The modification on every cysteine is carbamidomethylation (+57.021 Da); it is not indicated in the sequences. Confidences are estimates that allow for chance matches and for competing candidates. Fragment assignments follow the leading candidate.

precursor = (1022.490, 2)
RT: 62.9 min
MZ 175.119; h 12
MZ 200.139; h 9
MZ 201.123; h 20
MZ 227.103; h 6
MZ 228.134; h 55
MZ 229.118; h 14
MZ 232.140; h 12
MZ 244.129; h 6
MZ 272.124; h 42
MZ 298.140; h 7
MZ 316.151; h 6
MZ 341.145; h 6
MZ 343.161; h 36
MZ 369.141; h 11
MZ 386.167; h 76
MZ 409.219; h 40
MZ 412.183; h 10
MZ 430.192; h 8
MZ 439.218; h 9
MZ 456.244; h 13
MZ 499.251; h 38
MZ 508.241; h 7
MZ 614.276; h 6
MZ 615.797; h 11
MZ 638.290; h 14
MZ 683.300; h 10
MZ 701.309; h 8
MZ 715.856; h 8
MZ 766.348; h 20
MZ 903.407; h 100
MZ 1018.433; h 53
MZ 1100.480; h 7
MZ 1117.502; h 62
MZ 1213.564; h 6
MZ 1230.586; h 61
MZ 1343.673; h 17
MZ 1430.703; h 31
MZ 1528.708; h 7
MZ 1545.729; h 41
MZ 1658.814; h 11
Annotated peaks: 175.119 is y(1); 200.139 is int(IN-CO); 201.123 is int(SI); 228.134 is int(IN); 229.118 is int(LD); 244.129 is a(2); 272.124 is b(2); 298.140 is int(LDS-H2O); 316.151 is int(LDS); 343.161 is int(NLD); 369.141 is b(3)-NH3; 386.167 is b(3); 409.219 is y(3); 430.192 is int(NLDS); 456.244 is int(INLD); 499.251 is b(4); 614.276 is b(5); 615.797 is y(10)²⁺; 638.290 is y(5); 683.300 is b(6)-H2O; 701.309 is b(6); 715.856 is y(12)²⁺; 766.348 is y(6); 903.407 is y(7); 1018.433 is y(8); 1100.480 is y(9)-NH3; 1117.502 is y(9); 1213.564 is y(10)-NH3; 1230.586 is y(10); 1343.673 is y(11); 1430.703 is y(12); 1528.708 is y(13)-NH3; 1545.729 is y(13); 1658.814 is y(14)
Candidates:
1. [Carbamyl]-DINLDSIIVDHQNDSFR | 0.99
Modifications: carbamylation on the N-terminus
Calculated monoisotopic mass: 2042.9657 Da
Matched intensity: 94%
Backbone bonds with an ion: 13 of 16
Organism: Homo sapiens
Neutral mass: 2042.965 Da

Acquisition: Origin (species): Homo sapiens. Conditions of this sample: clinical group: histologically normal; time: adult; material: monocytes; extract: basic reversed-phase peptide fractionation; method: basic reversed-phase fractionation, LTQ Orbitrap Elite; fraction: 07. Digested with trypsin. For these spectra the fragmentation method was HCD.